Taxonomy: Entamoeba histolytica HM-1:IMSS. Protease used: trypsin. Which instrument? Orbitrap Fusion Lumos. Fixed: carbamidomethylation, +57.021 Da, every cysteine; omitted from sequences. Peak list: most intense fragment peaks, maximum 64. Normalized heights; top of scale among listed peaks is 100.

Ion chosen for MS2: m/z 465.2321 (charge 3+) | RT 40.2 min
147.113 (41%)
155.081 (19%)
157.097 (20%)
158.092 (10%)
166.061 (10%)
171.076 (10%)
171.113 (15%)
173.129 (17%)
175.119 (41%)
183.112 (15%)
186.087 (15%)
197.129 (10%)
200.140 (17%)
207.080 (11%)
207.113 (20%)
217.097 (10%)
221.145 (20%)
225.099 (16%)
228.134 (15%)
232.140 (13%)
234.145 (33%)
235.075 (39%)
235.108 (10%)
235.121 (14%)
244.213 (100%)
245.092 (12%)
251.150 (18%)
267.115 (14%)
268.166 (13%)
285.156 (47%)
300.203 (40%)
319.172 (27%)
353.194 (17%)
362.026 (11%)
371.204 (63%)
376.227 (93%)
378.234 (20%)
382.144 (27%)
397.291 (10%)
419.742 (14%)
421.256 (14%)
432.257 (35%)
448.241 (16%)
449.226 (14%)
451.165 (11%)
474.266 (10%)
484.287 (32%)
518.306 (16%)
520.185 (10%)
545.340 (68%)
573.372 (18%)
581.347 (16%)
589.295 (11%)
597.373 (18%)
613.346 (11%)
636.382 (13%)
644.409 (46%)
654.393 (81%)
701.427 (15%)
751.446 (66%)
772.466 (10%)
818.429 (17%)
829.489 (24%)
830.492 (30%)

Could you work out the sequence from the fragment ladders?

Precursor m/z 465.2321 at 3+ works out to 1392.674 Da neutral mass.

y series, C-terminal end first, starting from the mass of water plus a proton (19.018):
y1 147.113: +128.095 = K
y2 234.145: +87.032 = S
y3 371.204: +137.059 = H
y4 484.287: +113.083 = L/I
y5 597.373: +113.086 = L/I
y6 654.393: +57.020 = G
y7 751.446: +97.053 = P
Taking the last y ion from MH+ leaves 642.24 = residues not identified by this step

b series, N-terminal end first, starting from the mass of a proton (1.007):
b2 235.075: +234.068 = a gap consistent with M(+15.99) + S
b3 382.144: +147.069 = F

Joining the ladders at b 382.144 and y 751.446: 261.10 = a gap consistent with F + N

The steps fix <gap 234.068>F<gap 261.10>PGLLHSK, where a mass stands for residues that they leave open. Each L may be isoleucine.

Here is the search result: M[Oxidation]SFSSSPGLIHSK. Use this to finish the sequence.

234.068 Da is M[Oxidation]S, whose residues add up to 234.067.
261.10 Da is SSS, whose residues add up to 261.096.
Whole peptide: calculated 1392.671 Da, measured 1392.674.

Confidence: almost certain
Fragment assignments: 147.113 y1; 234.145 y2; 371.204 y3; 484.287 y4; 597.373 y5; 654.393 y6; 751.446 y7; 376.227 y7++; 419.742 y8++; 235.075 b2; 382.144 b3; 353.194 y3-H2O; 636.382 y6-H2O; 171.076 b2-CH4SO; 451.165 b4-H2O; 207.080 a2; 268.166 int PGL; 421.256 int GLIH; 518.306 int PGLIH
Probable second peptide in the scan: VGQVLISGR (2+), giving 157.097 b2; 175.119 y1; 232.140 y2; 285.156 b3; 319.172 y3; 432.257 y4; 545.340 y5; 644.409 y6; 772.466 y7; 829.489 y8